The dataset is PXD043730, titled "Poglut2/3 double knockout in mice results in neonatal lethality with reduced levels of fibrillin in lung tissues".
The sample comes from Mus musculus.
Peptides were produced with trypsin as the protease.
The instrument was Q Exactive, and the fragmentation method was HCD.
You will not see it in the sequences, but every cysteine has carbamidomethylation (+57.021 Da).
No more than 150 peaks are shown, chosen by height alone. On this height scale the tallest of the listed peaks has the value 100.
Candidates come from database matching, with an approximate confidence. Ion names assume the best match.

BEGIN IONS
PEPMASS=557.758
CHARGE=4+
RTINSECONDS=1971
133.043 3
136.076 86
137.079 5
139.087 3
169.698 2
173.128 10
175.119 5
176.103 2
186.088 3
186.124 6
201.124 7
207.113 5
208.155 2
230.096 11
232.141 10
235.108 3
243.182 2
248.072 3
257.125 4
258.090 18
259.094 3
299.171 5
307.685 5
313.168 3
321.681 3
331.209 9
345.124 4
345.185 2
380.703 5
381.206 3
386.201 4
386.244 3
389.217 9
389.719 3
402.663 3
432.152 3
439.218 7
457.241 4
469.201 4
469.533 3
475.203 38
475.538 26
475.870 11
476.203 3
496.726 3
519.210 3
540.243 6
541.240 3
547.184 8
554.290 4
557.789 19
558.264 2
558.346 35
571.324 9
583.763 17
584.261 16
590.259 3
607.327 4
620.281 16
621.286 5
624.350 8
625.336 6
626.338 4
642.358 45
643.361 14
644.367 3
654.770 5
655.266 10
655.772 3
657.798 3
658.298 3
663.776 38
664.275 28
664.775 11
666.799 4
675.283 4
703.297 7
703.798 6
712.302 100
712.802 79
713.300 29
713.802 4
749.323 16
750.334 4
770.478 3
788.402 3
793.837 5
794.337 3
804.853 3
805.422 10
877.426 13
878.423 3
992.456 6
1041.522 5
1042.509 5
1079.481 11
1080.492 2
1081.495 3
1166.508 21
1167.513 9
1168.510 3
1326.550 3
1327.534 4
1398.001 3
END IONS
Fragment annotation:
y1 +R 175.12
y2 +G 232.14
y3 +V 331.21
y5 +CE 620.28
y6 +E 749.32
y7 +K 877.43
y7++ 439.22
y8 +D 992.46
y8++ 496.73
y9 +S 1079.48
y9++ 540.24
y10 +S 1166.51
y10++ 583.76
y11 +C 1326.55
y11++ 663.78
y12++ +P 712.30
y12+++ 475.20
y13++ +Y 793.84
b2 +GK 186.12
b4 +SL 386.24
b6 +GQ 571.32
b7 +A 642.36
b7++ 321.68
b8 +Y 805.42
b16+++ 590.26
y11-H2O++ 654.77
y11-NH3++ 655.27
y12-H2O++ 703.30
b6-NH3 554.29
b7-H2O 624.35
b7-NH3 625.34
b7-NH3++ 313.17
b8-NH3 788.40
internal SL-CO 173.13
internal GQ 186.09
internal SL 201.12
internal AY-CO 207.11
internal PC-CO 230.10
internal AY 235.11
internal CS 248.07
internal GQA 257.13
internal PC 258.09
internal LGQ 299.17
internal PCS 345.12
internal PCSSD 547.18
imm(C(cam)) 133.04
imm(Y) 136.08
imm(Y) M+1 137.08
internal PC M+1 259.09
y12+++ M+1 475.54
y12+++ M+2 475.87
y12+++ M+3 476.20
y10++ M+1 584.26
y5 M+1 621.29
b7-NH3 M+1 626.34
b7 M+1 643.36
b7 M+2 644.37
y11-NH3++ M+1 655.77
y11++ M+1 664.28
y11++ M+2 664.78
y12-H2O++ M+1 703.80
y12++ M+1 712.80
y12++ M+2 713.30
y12++ M+3 713.80
y13++ M+1 794.34
y7 M+1 878.42
y9 M+1 1080.49
y9 M+2 1081.50
y10 M+1 1167.51
y10 M+2 1168.51
First choice: GKSLGQAYPCSSDKECEVGR, 99%
Molecular formula: C90H146N28O34S2 | Calculated monoisotopic mass: 2226.9998 Da | Matched intensity: 84% | Cleavages seen: 16 of 19 | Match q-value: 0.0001 | Protein match: Dickkopf-related protein 2 (Dkk2, Q9QYZ8) | Residues: 69-88 | Organism: Mus musculus | Measured neutral mass: 2227.003 Da | Residues whose order the peaks leave open: G1-K2, S3-L4, G5-Q6